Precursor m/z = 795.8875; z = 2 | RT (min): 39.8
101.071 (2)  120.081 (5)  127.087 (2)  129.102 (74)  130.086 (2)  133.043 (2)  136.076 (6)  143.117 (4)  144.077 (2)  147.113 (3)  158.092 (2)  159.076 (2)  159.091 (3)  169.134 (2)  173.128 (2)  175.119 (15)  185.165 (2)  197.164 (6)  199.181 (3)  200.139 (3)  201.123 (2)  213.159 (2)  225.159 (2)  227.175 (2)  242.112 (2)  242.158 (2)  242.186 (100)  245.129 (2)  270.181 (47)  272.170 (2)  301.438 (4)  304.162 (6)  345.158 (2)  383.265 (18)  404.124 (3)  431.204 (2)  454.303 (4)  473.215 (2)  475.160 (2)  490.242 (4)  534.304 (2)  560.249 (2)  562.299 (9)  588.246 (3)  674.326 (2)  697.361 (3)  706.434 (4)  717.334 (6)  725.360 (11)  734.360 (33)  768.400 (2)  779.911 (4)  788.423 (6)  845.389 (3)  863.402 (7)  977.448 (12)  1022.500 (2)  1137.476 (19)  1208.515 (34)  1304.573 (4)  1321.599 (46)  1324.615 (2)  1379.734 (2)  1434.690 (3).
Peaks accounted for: F immonium 120.081 | a(1) 129.102 | C(cam) immonium 133.043 | y(1)-NH3 158.092 | W immonium 159.091 | y(1) 175.119 | int IL-CO 199.181 | int IL 227.175 | a(2) 242.186 | int PF 245.129 | b(2) 270.181 | y(2) 304.162 | int LAC(+57.02) 345.158 | b(3) 383.265 | int C(+57.02)NE 404.124 | b(4) 454.303 | y(3)-NH3 473.215 | int AC(+57.02)NE 475.160 | y(3) 490.242 | int EPFW 560.249 | y(5)-NH3 717.334 | y(5) 734.360 | y(6)-H2O 845.389 | y(6) 863.402 | y(7) 977.448 | y(8) 1137.476 | y(9) 1208.515 | y(10)-NH3 1304.573 | y(10) 1321.599 | y(11) 1434.690
Possible peptides:
* (+57.02)-VILAC(+57.02)NEPFWER	0.85
Mods: carbamidomethylation on the N-terminus and carbamidomethylation on C5
Theoretical neutral mass: 1589.7660 Da
Error: -3.5 ppm
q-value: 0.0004
Protein's organism: Equus caballus
Observed mass: 1589.760 Da

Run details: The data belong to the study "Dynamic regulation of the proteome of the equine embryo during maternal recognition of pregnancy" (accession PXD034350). organism=Equus caballus. Conditions of this sample: material: embryo (conceptus). Proteins were subjected to digestion with trypsin. Fragment spectra were generated by HCD and measured on Q Exactive HF.